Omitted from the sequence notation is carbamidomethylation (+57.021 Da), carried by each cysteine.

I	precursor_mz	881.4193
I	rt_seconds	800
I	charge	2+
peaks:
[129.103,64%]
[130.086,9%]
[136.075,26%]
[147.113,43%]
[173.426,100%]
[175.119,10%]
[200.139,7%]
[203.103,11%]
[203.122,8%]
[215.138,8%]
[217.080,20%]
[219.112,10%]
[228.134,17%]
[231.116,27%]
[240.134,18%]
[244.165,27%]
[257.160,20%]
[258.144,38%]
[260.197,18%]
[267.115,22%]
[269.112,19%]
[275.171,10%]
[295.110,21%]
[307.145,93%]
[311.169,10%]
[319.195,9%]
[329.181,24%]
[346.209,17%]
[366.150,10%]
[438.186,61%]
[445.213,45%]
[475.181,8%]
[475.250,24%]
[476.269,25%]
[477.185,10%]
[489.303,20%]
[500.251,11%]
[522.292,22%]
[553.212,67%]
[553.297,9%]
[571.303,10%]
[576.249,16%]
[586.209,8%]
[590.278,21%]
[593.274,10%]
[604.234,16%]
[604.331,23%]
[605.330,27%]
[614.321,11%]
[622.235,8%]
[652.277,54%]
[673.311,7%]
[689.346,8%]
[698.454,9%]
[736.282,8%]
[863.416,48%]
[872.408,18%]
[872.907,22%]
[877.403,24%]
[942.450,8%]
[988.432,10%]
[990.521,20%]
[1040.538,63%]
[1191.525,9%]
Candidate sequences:
* KAEELGEQGMVDEAQK | 99%
Modifications: none | Formula: C72H120N20O29S | Error: -0.6 ppm | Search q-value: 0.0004
Marked peaks:
147.113,y(1)
275.171,y(2)
346.209,y(3)
475.250,y(4)
590.278,y(5)
689.346,y(6)
877.403,y(8)
1191.525,y(11)
200.139,b(2)
329.181,b(3)
571.303,b(5)
942.450,b(9)
129.103,y(1)-H2O
130.086,y(1)-NH3
257.160,y(2)-H2O
258.144,y(2)-NH3
988.432,y(9)-NH3
311.169,b(3)-H2O
553.297,b(5)-H2O
872.408,prec-H2O++
872.907,prec-NH3++
475.181,int. MVDE

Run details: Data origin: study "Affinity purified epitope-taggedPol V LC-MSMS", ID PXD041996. The sample was prepared from Arabidopsis thaliana. The sample: strain: T87 cell line; material: cultured cells; genotype: stably expressing 3xFLAG-10xHis-NRPE1 and GFP; extract: anti-FLAG affinity purified Pol V complex; medium: JPL3 medium. The proteins were cleaved with trypsin. Setup: Q Exactive, HCD.